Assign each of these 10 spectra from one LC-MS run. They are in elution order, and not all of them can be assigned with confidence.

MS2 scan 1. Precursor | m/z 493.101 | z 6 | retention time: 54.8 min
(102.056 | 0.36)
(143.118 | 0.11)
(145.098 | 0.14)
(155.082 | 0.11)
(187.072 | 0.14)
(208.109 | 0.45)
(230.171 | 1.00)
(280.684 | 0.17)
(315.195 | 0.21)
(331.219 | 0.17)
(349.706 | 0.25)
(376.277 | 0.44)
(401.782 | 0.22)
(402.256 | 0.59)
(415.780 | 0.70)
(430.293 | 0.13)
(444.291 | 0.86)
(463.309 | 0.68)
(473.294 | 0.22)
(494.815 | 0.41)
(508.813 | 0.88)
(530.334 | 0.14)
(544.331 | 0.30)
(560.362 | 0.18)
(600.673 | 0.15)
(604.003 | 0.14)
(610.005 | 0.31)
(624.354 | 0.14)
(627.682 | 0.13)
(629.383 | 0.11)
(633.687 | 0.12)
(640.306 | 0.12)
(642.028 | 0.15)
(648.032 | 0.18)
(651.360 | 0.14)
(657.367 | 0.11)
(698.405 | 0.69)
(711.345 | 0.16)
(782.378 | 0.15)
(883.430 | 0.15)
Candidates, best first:
1) (tmt)-TAAK(tmt)GEATAERPGEAAVASS(ph)PSK(tmt) 0.95
Matched intensity: 65% | Organism: Mus musculus
Peak annotations: {"tag ion": 230.171, "b6^2+": 508.813, "b5^2+": 444.291, "b4^2+": 415.780, "y2": 463.309, "b2": 402.256, "y1": 376.277, "Imm-E": 102.056, "b14^3+": 610.005, "b7^2+": 544.331, "b3": 473.294, "y4-H3PO4^2+": 315.195, "y3": 560.362, "y3^2+": 280.684, "b1": 331.219, "GE internal": 187.072, "b15^3+": 633.687, "PG internal": 155.082, "y4-H3PO4": 629.383, "b16^3+": 657.367}

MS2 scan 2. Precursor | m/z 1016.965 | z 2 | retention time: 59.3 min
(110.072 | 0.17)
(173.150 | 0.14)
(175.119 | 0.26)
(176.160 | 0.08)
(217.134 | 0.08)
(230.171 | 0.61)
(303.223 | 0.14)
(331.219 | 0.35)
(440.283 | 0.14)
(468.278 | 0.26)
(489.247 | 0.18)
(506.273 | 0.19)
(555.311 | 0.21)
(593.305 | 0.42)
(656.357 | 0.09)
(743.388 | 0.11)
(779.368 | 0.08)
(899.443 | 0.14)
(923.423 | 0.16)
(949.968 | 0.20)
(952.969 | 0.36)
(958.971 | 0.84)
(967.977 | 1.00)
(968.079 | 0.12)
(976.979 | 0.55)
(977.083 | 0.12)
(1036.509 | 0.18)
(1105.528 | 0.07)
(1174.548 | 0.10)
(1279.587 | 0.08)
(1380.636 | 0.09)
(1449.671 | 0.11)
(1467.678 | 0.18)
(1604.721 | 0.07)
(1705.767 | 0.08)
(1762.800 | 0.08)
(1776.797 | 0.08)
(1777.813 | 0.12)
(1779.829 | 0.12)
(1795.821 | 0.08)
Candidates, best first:
1) (tmt)-THSTSSS(ph)IGSGESPFSR 0.95
Matched intensity: 61% | Organism: Mus musculus
Peak annotations: {"precursor-H3PO4^2+": 967.977, "tag ion": 230.171, "y5": 593.305, "b1": 331.219, "b2": 468.278, "y1": 175.119, "b3": 555.311, "y4": 506.273, "y4-NH3": 489.247, "y10": 1036.509, "y15-H3PO4": 1467.678, "Imm-H": 110.072, "y9": 923.423, "a2": 440.283, "b7-H3PO4": 899.443, "a1": 303.223, "b5": 743.388, "b4": 656.357, "y14-H3PO4": 1380.636, "y13-H3PO4": 1279.587, "y7": 779.368, "y16-H3PO4": 1604.721, "y11-H3PO4": 1105.528}

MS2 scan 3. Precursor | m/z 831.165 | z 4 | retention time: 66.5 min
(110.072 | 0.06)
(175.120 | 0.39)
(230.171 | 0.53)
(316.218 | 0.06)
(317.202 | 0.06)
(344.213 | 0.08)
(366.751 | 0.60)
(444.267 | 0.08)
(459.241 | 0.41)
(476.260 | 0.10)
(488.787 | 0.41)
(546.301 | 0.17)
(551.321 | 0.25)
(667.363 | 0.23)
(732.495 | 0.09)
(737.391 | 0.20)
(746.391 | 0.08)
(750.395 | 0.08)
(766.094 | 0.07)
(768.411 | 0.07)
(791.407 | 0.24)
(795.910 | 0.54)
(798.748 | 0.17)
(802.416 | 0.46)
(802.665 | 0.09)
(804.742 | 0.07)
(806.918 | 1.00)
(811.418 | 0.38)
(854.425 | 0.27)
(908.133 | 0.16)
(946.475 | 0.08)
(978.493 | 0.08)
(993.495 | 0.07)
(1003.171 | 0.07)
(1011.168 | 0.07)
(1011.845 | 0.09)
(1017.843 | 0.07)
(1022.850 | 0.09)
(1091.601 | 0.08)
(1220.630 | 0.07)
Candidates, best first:
1) (tmt)-NDGVK(tmt)ESSES(ph)TNTTIEDEDTK(tmt)VR 0.35
2) (tmt)-NDGVK(tmt)ESS(ph)ESTNTTIEDEDTK(tmt)VR 0.25
3) (tmt)-NDGVK(tmt)ES(ph)SESTNTTIEDEDTK(tmt)VR 0.15
4) (tmt)-NDGVK(tmt)ESSEST(ph)NTTIEDEDTK(tmt)VR 0.10
Organism: Mus musculus
Peak annotations, assuming the first: {"y4^2+": 366.751, "tag ion": 230.171, "b2": 459.241, "y6^2+": 488.787, "y1": 175.120, "b6^2+": 551.321, "y9^2+": 667.363, "b10-H3PO4^2+": 737.391, "y7^2+": 546.301, "y4": 732.495, "b1": 344.213, "y7": 1091.601, "y11^2+": 768.411, "y8": 1220.630, "a1": 316.218}

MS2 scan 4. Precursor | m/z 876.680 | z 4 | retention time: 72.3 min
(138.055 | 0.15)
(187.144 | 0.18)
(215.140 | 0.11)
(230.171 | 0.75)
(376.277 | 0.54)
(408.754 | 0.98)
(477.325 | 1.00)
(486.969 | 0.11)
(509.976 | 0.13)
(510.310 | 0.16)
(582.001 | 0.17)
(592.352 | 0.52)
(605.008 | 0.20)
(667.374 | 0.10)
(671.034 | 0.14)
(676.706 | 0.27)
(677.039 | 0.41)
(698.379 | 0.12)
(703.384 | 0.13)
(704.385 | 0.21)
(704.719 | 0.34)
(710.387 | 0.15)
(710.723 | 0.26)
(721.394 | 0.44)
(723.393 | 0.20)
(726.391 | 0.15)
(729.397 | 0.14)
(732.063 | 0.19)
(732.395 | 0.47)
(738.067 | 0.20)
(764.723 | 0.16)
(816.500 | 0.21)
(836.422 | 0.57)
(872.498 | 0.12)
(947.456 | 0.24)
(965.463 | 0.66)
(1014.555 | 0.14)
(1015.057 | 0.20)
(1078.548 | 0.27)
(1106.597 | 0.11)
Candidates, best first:
1) (tmt)-K(tmt)NDGVK(tmt)ES(ph)SES(ph)TNTTIEDEDTK(tmt) 0.15
2) (tmt)-K(tmt)NDGVK(tmt)ESS(ph)ES(ph)TNTTIEDEDTK(tmt) 0.15
3) (tmt)-K(tmt)NDGVK(tmt)ES(ph)SEST(ph)NTTIEDEDTK(tmt) 0.10
4) (tmt)-K(tmt)NDGVK(tmt)ESS(ph)EST(ph)NTTIEDEDTK(tmt) 0.10
5) anything else 0.50
Peak annotations, assuming the first: {"y2": 477.325, "b3^2+": 408.754, "tag ion": 230.171, "y6": 965.463, "y5": 836.422, "y1": 376.277, "y3": 592.352, "y4": 721.394, "y7": 1078.548, "y6-H2O": 947.456, "b3": 816.500, "TI-CO internal": 187.144, "y4-H2O": 703.384, "b10-H3PO4^2+": 872.498, "TI internal": 215.140, "b7^3+": 486.969}

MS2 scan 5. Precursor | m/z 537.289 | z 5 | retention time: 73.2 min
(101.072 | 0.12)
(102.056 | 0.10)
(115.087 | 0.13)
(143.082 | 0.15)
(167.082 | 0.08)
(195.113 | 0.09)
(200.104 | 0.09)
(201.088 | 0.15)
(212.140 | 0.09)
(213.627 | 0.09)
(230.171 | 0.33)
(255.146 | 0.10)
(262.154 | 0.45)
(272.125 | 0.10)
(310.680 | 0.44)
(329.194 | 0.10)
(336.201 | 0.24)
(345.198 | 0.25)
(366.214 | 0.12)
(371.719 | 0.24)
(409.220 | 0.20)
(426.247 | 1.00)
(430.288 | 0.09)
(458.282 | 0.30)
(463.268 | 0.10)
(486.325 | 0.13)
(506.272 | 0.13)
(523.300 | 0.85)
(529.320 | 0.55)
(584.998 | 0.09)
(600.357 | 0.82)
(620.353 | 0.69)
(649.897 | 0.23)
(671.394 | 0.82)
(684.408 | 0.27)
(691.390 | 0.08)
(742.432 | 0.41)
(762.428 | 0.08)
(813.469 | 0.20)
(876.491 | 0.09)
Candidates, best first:
1) (tmt)-DLAAAAAQK(tmt)S(ph)PSAEAAAPPPGPR 0.90
2) (tmt)-DLAAAAAQK(tmt)SPS(ph)AEAAAPPPGPR 0.05
Matched intensity: 91% | Organism: Mus musculus
Peak annotations, assuming the first: {"y4": 426.247, "y5": 523.300, "b5": 671.394, "b4": 600.357, "y6": 620.353, "b3": 529.320, "y5^2+": 262.154, "y6^2+": 310.680, "b6": 742.432, "tag ion": 230.171, "b2": 458.282, "b10-H3PO4^2+": 684.408, "b1": 345.198, "b9^2+": 649.897, "y4-NH3": 409.220, "b7": 813.469, "AE internal": 201.088, "AA internal": 143.082, "y5-NH3": 506.272, "AA-CO internal": 115.087, "QK(tmt) internal": 486.325, "Imm-Q": 101.072, "y2-NH3": 255.146, "AEA internal": 272.125, "Imm-E": 102.056, "y3": 329.194, "y4^2+": 213.627, "PP internal": 195.113, "AQ internal": 200.104, "a2": 430.288, "b14-H3PO4^2+": 876.491, "y7": 691.390, "y8": 762.428}

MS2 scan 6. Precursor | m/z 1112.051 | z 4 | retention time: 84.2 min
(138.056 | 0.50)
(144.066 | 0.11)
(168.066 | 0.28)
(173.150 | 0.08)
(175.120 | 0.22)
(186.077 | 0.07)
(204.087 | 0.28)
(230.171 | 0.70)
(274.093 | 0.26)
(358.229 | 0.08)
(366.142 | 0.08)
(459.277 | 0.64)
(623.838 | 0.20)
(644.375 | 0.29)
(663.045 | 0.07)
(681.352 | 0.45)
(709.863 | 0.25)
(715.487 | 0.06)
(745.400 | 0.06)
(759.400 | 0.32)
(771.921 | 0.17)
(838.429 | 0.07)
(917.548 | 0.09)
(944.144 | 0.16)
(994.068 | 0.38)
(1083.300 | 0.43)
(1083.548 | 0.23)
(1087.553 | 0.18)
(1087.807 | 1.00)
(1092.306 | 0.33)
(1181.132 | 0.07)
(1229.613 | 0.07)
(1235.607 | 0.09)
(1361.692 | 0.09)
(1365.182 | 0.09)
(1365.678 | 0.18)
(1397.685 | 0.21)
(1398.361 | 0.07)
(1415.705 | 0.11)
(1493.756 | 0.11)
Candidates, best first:
1) (tmt)-QK(tmt)SDAEEDGVTGS(ph)QDEEDSK(tmt)PK(tmt)AEEDEILNR 0.80
2) (tmt)-QK(tmt)SDAEEDGVT(ph)GSQDEEDSK(tmt)PK(tmt)AEEDEILNR 0.05
3) anything else 0.15
Organism: Mus musculus
Peak annotations, assuming the first: {"tag ion": 230.171, "b4^2+": 459.277, "b8^2+": 681.352, "y13^2+": 994.068, "y6": 759.400, "y5": 644.375, "b9^2+": 709.863, "y1": 175.120, "b7^2+": 623.838, "y20-H3PO4^2+ iso1": 1365.678, "precursor-H3PO4^4+": 1087.553, "y11^2+": 771.921, "y21-H3PO4^2+": 1415.705, "y23-H3PO4^2+": 1493.756, "b4": 917.548, "b8": 1361.692, "y20-H3PO4^2+": 1365.182, "b1": 358.229, "b12^2+": 838.429, "y13^3+": 663.045, "b2": 715.487}

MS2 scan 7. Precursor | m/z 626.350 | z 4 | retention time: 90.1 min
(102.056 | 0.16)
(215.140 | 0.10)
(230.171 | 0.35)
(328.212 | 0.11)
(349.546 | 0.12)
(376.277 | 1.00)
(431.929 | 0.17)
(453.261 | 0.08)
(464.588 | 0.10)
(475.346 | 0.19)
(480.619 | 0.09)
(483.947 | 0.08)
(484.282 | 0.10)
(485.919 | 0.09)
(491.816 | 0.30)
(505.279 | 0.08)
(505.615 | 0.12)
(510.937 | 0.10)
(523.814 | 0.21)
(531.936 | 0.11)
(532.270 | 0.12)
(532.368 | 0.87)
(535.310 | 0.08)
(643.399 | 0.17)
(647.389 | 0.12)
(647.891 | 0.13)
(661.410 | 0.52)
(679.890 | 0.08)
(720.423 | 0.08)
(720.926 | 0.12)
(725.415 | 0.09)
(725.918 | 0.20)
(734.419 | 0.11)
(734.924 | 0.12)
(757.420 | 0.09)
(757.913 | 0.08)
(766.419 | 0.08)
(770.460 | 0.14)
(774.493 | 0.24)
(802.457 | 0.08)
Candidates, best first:
1) (tmt)-RM(ox)SK(tmt)S(ph)PVDSSVLEGVK(tmt) 0.90
2) (tmt)-RM(ox)S(ph)K(tmt)SPVDSSVLEGVK(tmt) 0.10
Matched intensity: 55% | Organism: Mus musculus
Peak annotations, assuming the first: {"y1": 376.277, "y3": 532.368, "y4": 661.410, "tag ion": 230.171, "y5": 774.493, "b5-H3PO4^2+": 523.814, "y2": 475.346, "y4-H2O": 643.399, "Imm-E": 102.056, "b8^3+": 485.919, "y11^2+": 679.890, "b10-H3PO4^2+": 766.419}

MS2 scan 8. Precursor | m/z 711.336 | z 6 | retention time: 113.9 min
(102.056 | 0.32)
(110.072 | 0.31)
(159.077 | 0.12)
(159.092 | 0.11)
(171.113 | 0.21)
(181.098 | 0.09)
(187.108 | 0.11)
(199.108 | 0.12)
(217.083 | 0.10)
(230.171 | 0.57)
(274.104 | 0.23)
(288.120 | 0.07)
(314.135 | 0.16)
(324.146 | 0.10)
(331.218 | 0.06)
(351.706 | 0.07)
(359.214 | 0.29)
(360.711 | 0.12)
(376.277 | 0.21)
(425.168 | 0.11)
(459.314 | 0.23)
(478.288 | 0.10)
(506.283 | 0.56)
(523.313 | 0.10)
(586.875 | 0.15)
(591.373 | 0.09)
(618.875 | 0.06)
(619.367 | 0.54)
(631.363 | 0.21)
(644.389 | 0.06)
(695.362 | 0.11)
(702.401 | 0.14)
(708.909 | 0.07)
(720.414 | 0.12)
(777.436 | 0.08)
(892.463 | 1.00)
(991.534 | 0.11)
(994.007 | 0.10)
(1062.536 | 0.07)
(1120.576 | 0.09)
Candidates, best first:
1) (tmt)-EFITGDVEPTDAES(ph)AWHSENEEEDK(tmt)LAGDM(ox)K(tmt) 0.30
2) (tmt)-EFITGDVEPTDAESAWHS(ph)ENEEEDK(tmt)LAGDM(ox)K(tmt) 0.30
3) (tmt)-EFITGDVEPT(ph)DAESAWHSENEEEDK(tmt)LAGDM(ox)K(tmt) 0.25
Organism: Mus musculus
Peak annotations, assuming the first: {"b6": 892.463, "tag ion": 230.171, "b2": 506.283, "b3": 619.367, "Imm-E": 102.056, "Imm-H": 110.072, "b1": 359.214, "y2-CH4SO": 459.314, "TGD internal": 274.104, "y1": 376.277, "y4-CH4SO": 631.363, "PT-CO internal": 171.113, "PTD internal": 314.135, "y7-CH4SO^2+": 586.875, "b4-H2O": 702.401, "b4": 720.414, "PT internal": 199.108, "TG internal": 159.077, "b7": 991.534, "Imm-W": 159.092, "y4": 695.362, "y2": 523.313, "a2": 478.288, "WH internal": 324.146, "TD internal": 217.083, "b8": 1120.576, "a3": 591.373, "PT-H2O internal": 181.098, "b5": 777.436, "TDA internal": 288.120, "a1": 331.218, "y7^2+": 618.875}

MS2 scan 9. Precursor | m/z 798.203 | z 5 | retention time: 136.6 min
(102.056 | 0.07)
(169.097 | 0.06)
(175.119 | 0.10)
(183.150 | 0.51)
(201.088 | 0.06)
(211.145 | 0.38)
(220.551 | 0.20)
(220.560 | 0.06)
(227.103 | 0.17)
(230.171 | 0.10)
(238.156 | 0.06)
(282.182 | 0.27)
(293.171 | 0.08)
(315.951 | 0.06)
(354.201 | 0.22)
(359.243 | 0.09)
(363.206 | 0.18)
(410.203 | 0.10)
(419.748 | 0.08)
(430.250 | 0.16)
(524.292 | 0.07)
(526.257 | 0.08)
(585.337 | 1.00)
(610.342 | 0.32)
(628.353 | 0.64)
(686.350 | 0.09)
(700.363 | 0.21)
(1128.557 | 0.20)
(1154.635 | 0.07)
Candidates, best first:
1) (tmt)-AEPTPLASSAPPAGSLYSS(ph)PVNSSAPLAEDIDPELAR 0.25
2) (tmt)-AEPTPLASSAPPAGSLYSSPVNSS(ph)APLAEDIDPELAR 0.10
3) (tmt)-AEPTPLASSAPPAGS(ph)LYSSPVNSSAPLAEDIDPELAR 0.05
4) (tmt)-AEPTPLASSAPPAGSLYS(ph)SPVNSSAPLAEDIDPELAR 0.05
5) anything else 0.55
Peak annotations, assuming the first: {"y5": 585.337, "b4": 628.353, "PL-CO internal": 183.150, "PL internal": 211.145, "b4-H2O": 610.342, "PLA internal": 282.182, "y6": 700.363, "y10": 1128.557, "EP internal": 227.103, "b2": 430.250, "PPAGS internal": 410.203, "y1": 175.119, "tag ion": 230.171, "y3": 359.243, "y5^2+": 293.171, "Imm-E": 102.056, "b10": 1154.635, "AP internal": 169.097, "AE internal": 201.088}

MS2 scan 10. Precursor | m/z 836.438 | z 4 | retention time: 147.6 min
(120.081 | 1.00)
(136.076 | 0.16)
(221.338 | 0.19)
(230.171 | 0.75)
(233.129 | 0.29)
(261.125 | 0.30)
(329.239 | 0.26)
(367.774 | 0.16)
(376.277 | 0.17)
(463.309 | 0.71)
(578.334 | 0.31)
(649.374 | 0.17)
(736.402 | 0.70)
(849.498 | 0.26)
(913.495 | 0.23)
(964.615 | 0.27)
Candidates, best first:
1) (tmt)-VLS(ph)PLRSPPLLGSESPYEDFLSADSK(tmt) 0.50
2) (tmt)-VLSPLRS(ph)PPLLGSESPYEDFLSADSK(tmt) 0.25
3) (tmt)-VLSPLRSPPLLGSES(ph)PYEDFLSADSK(tmt) 0.10
4) anything else 0.15
Organism: Mus musculus
Peak annotations, assuming the first: {"Imm-F": 120.081, "tag ion": 230.171, "y2": 463.309, "y5": 736.402, "y3": 578.334, "PY internal": 261.125, "PY-CO internal": 233.129, "b7-H3PO4": 964.615, "b1": 329.239, "y6": 849.498, "b15-NH3^2+": 913.495, "y1": 376.277, "y4": 649.374, "Imm-Y": 136.076}

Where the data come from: Taxonomy: Mus musculus. Sample details: method: TMT labelled, phosphopeptide enrichment, LC-MS/MS. Proteins were cut into peptides with trypsin. Fragmentation was done with HCD.